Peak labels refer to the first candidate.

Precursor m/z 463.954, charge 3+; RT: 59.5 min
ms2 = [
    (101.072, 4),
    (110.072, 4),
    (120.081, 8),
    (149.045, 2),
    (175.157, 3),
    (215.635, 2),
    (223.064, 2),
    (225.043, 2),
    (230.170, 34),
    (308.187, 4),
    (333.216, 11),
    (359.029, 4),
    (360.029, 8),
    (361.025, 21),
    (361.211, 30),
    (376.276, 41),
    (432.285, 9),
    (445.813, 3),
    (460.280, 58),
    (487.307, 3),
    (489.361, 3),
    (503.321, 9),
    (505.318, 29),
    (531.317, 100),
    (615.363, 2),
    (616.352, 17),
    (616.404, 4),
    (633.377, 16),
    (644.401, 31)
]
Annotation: 531.317 b3 | 460.280 b2 | 376.276 y1 | 230.170 tag ion | 644.401 b4 | 361.211 b1 | 505.318 y2 | 616.352 y3-NH3 | 633.377 y3 | 333.216 a1 | 503.321 a3 | 432.285 a2 | 308.187 y3-H2O++ | 101.072 Imm-Q | 616.404 a4 | 487.307 y2-H2O | 615.363 y3-H2O
Match: (tmt)-MVALLQEK(tmt) (99%)
Calculated monoisotopic mass: 1388.8467 Da; Explained intensity: 87%; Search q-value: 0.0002; Neutral mass: 1388.840 Da; Stretches of unproven order: none

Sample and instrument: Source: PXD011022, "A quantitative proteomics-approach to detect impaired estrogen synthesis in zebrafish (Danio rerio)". The sample analysed here came from Danio rerio. Recorded for this sample: material: liver; time: 21 days exposure. Enzymatic digestion was performed using trypsin. The instrument in this experiment was Q Exactive.